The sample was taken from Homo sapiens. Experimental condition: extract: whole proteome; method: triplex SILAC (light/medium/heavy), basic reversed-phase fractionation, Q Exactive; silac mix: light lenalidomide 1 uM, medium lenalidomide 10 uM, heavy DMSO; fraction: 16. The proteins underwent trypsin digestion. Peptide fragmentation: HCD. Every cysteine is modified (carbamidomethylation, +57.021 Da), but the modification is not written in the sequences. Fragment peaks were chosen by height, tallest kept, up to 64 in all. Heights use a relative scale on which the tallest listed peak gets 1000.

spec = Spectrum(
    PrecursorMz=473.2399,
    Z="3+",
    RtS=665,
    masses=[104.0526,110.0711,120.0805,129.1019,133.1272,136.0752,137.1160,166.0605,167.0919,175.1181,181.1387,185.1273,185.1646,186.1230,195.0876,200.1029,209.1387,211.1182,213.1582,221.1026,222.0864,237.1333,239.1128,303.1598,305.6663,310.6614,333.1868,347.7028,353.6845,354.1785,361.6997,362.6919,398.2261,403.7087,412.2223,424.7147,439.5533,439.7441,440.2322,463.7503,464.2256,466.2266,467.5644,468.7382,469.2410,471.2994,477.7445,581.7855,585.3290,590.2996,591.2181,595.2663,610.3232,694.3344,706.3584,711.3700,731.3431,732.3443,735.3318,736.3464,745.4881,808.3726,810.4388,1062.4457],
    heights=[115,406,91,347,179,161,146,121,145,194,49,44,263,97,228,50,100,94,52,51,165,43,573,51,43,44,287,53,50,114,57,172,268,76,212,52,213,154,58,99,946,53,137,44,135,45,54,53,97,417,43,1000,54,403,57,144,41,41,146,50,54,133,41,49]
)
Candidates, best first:
1) THKDKNVMMSAR: 99%
Chemical formula: C57H100N20O18S2 | Theoretical neutral mass: 1416.6966 Da | Mass error: +0.9 ppm | Share of listed intensity explained: 59% | Bonds covered: 9 of 11 | Protein: Protein SDA1 homolog (SDAD1, Q9NVU7) | Location: 422-433 | Protein's organism: Homo sapiens | Neutral mass: 1416.698 Da | Order not fixed by the main ion series: K3-D4, S10-A11
Fragment assignments:
* 595.2663 = y5
* 464.2256 = y4
* 239.1128 = b2
* 590.2996 = y10++
* 110.0711 = Imm-H
* 694.3344 = y6
* 333.1868 = y3
* 439.5533 = y11+++
* 412.2223 = b7++
* 175.1181 = y1
* 362.6919 = b6++
* 467.5644 = precursor-NH3+++
* 808.3726 = y7
* 104.0526 = Imm-M
* 354.1785 = b6-NH3++
* 211.1182 = a2
* 403.7087 = b7-NH3++
* 706.3584 = b6-H2O
* 477.7445 = b8++
* 610.3232 = b5
* 581.7855 = y10-NH3++
* 221.1026 = b2-H2O
* 353.6845 = b6-H2O++
* 468.7382 = y8++
* 305.6663 = b5++